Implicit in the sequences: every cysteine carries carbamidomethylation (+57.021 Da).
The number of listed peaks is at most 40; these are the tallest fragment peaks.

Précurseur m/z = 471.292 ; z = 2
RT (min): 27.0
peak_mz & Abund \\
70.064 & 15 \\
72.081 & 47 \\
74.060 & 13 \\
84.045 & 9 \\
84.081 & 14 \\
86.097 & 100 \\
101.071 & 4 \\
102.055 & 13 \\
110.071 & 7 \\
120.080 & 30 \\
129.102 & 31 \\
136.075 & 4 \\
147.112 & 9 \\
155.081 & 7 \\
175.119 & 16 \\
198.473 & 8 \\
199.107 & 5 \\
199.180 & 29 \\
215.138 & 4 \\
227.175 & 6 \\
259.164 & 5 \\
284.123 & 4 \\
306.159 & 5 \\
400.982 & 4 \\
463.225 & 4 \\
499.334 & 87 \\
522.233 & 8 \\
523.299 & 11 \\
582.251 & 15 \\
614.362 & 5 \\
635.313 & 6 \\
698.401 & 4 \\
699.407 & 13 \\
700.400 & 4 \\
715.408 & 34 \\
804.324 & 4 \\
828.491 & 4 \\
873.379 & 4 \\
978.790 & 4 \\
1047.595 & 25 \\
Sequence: ILTDPVKR 0.99
Calculated monoisotopic mass: 940.5706 Da | Matched intensity: 60% | Backbone bonds with an ion: 5 of 7 | Protein's organism: Schistosoma mansoni | Order not shown by the fragments: P5-K7
Peak assignments: 70.064 -> imm P | 72.081 -> imm V | 74.060 -> imm T | 84.081 -> imm K-17 | 86.097 -> imm L/I | 175.119 -> y1 | 199.180 -> a2 | 215.138 -> internal-LT | 227.175 -> b2 | 499.334 -> y4 | 614.362 -> y5 | 715.408 -> y6 | 828.491 -> y7

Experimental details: Sample: Schistosoma mansoni. Recorded for this sample: material: esophageal fragment of adult worm; time: adult, 45 days after mouse infection. Digestion: trypsin. The mass spectrometer used for acquisition was Q Exactive HF.